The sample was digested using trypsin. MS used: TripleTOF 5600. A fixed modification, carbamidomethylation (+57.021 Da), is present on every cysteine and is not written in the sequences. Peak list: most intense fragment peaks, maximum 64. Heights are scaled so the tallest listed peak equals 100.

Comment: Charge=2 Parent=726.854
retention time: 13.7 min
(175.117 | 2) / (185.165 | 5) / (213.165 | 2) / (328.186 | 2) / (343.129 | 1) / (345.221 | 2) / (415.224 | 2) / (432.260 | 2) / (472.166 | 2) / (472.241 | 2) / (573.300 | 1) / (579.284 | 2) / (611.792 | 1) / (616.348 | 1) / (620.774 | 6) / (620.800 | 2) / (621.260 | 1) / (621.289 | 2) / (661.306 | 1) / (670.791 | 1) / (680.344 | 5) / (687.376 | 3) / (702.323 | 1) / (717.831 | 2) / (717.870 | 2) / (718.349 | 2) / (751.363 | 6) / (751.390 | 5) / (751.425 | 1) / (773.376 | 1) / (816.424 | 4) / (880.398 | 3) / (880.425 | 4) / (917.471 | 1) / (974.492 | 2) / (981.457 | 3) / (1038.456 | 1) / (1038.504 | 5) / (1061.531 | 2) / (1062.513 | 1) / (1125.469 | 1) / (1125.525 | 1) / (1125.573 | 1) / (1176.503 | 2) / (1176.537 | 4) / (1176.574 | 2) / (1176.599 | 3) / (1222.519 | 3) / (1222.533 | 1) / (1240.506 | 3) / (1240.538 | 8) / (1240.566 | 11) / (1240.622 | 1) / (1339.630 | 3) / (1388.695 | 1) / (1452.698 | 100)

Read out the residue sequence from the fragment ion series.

A neutral mass of 1451.693 Da follows from the precursor at m/z 726.854 with charge 2+.

Reading the y ions from the C-terminus, with water plus a proton (19.018) as the start:
y1 175.117: +156.099 = R
y3 345.221: +170.104 = a mass that would fit A + V, or G + L/I
y4 432.260: +87.039 = S
y5 579.284: +147.024 = M(+15.99)
y6 680.344: +101.060 = T
y7 751.390: +71.046 = A
y8 880.425: +129.035 = E
y9 981.457: +101.032 = T
y11 1125.525: +144.068 = a mass that would fit G + S
y12 1240.538: +115.013 = maybe D
Whole peptide (MH+) minus the last y ion: 212.16 = a mass that would fit L/I + V

The b series goes from the N-terminus, and its starting value is a proton (1.007):
b2 213.165: +212.158 = a mass that would fit L/I + V
b3 328.186: +115.021 = maybe D
b4 415.224: +87.038 = S
b5 472.241: +57.017 = G
b6 573.300: +101.059 = T
b7 702.323: +129.023 = E
b8 773.376: +71.053 = A

Sequence with mass gaps: <gap 212.158><gap 115.021>SGTEATM[Oxidation]S<gap 170.104>R.

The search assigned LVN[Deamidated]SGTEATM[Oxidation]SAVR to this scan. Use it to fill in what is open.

212.158 = LV (calculated 212.152)
115.021 = N[Deamidated] (calculated 115.027)
170.104 = AV (calculated 170.106)
Whole peptide: calculated 1451.693 Da, measured 1451.693.

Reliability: confident, 99%
Ions assigned: 175.117 -> y1, 185.165 -> a2, 213.165 -> b2, 328.186 -> b3, 345.221 -> y3, 415.224 -> b4, 432.260 -> y4, 472.241 -> b5, 573.300 -> b6, 579.284 -> y5, 611.792 -> y12-H2O²⁺, 616.348 -> y6-CH4SO, 620.774 -> y12²⁺, 661.306 -> y13-H2O²⁺, 680.344 -> y6, 687.376 -> y7-CH4SO, 702.323 -> b7, 717.831 -> prec-H2O²⁺, 718.349 -> prec-NH3²⁺, 751.390 -> y7, 773.376 -> b8, 816.424 -> y8-CH4SO, 880.425 -> y8, 917.471 -> y9-CH4SO, 974.492 -> y10-CH4SO, 981.457 -> y9, 1038.504 -> y10, 1061.531 -> y11-CH4SO, 1125.525 -> y11, 1222.533 -> y12-H2O, 1240.538 -> y12, 1339.630 -> y13, 1452.698 -> prec